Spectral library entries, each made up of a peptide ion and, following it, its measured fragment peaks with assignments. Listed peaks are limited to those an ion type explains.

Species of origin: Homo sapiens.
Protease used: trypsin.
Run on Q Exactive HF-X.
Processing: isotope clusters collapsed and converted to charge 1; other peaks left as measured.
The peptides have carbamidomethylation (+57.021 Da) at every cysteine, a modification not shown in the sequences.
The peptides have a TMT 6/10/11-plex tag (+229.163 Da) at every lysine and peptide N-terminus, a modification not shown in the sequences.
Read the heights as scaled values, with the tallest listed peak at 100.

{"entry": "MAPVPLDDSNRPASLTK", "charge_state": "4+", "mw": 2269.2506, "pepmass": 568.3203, "MZ": [432.249, 1432.764, 230.171, 628.372, 1545.845, 1642.901, 1317.736, 1202.708, 376.277, 529.302, 600.376, 361.211, 845.532, 477.325, 404.254], "I": [100, 74, 72, 67, 41, 37, 36, 36, 35, 25, 25, 19, 18, 16, 9], "ann": ["b2", "y11", "whole tag", "b4", "y12", "y13", "y10", "y9", "y1", "b3", "a4", "b1", "y6", "y2", "a2"]}
How sure: confident

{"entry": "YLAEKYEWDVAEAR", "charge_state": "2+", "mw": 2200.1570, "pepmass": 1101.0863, "MZ": [2201.165, 230.170, 545.304, 1656.867, 246.156, 175.119, 393.233, 506.318, 577.356, 1495.776, 365.239, 846.409, 706.398, 1063.656], "I": [100, 31, 29, 24, 15, 15, 12, 7, 6, 6, 5, 4, 4, 3], "ann": ["precursor", "whole tag", "y5", "b9", "y2", "y1", "b1", "b2", "b3", "y10", "a1", "y7", "b4", "b5"]}
How sure: confident